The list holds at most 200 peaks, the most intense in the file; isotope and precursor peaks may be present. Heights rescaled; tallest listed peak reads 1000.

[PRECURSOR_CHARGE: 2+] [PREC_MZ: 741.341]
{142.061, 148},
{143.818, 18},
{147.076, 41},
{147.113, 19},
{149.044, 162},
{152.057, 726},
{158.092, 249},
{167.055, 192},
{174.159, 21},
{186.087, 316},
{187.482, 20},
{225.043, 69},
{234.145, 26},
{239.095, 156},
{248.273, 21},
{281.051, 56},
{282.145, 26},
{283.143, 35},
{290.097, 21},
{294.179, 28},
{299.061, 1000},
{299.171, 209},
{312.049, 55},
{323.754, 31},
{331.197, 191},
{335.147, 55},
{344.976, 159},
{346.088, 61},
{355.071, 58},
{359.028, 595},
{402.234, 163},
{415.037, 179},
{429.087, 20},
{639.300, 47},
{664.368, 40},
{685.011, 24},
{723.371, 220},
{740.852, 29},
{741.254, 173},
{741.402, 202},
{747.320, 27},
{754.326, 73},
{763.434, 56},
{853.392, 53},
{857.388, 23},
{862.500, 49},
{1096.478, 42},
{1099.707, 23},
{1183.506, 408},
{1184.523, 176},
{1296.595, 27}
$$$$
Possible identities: {"NAISNEVDSEEFK": "secure"}
PTMs: none | Formula: C62H96N16O26 | Matched intensity: 22% | Bonds covered: 8 of 12 | Observed mass: 1480.667 Da | Stretches of unproven order: N1-A2, N5-E6, S9-E11
Fragment ions: 147.113 is y1, 158.092 is a2, 186.087 is b2, 282.145 is b3-NH3, 294.179 is y2, 299.171 is b3, 639.300 is y5, 754.326 is y6, 853.392 is y7, 1096.478 is y9, 1183.506 is y10, 1296.595 is y11

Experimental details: Organism(s): Caenorhabditis elegans. Conditions of this sample: material: whole worm lysate, RNA bait pulldown; time: gravid adult; medium: NGM plates with E. coli HB101. Protease: trypsin. The instrument in this experiment was Q Exactive. Fragment m/z values are singly charged equivalents where a charge could be assigned, and as recorded otherwise.